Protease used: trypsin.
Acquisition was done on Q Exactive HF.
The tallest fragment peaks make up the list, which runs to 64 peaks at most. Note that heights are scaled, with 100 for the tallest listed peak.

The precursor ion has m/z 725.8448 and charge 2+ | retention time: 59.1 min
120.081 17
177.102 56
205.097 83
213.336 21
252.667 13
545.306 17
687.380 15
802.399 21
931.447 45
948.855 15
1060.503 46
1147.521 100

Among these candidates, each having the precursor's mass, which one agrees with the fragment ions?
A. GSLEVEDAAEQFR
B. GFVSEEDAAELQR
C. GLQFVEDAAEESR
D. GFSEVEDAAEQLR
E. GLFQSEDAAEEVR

Answer: B, GFVSEEDAAELQR. b and y ions matched in the spectrum: 0 for A, 7 for B, 3 for C, 5 for D and 0 for E.

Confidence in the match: firm, 99%
Peak identities: y10 at 1147.52; b2 at 205.10; a2 at 177.10; y9 at 1060.50; y8 at 931.45; y7 at 802.40; y4 at 545.31; F immonium at 120.08; y6 at 687.38